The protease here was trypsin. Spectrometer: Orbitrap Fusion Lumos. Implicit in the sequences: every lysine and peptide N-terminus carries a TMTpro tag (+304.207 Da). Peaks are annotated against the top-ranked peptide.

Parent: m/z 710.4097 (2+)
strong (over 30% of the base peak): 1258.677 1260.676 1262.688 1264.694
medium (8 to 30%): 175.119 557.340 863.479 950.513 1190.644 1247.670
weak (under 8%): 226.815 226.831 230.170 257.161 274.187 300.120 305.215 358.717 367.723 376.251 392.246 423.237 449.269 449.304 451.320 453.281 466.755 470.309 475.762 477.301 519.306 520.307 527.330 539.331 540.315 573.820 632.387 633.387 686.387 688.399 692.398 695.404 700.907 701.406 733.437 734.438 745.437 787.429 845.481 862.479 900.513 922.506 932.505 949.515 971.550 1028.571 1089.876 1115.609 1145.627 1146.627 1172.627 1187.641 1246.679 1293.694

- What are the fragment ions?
  175.119: y1, 257.161: y2-17, 274.187: y2, 305.215: whole tag, 392.246: b1, 449.269: b2, 453.281: y4-17, 470.309: y4, 520.307: b3, 539.331: y5-18, 540.315: y5-17, 557.340: y5, 633.387: b4, 686.387: y6, 701.406: prec-18^2, 734.438: b5, 787.429: y7, 863.479: b6, 900.513: y8, 932.505: b7-18, 950.513: b7, 971.550: y9, 1028.571: y10, 1146.627: b9

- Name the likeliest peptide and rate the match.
  SGALTESPVVR
Chance of being right: 99%

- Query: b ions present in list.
  b1, b2, b3, b4, b5, b6, b7 and b9.

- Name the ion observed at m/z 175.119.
  Assignment for m/z 175.119: y1, i.e. the last residue (R), charge 1+.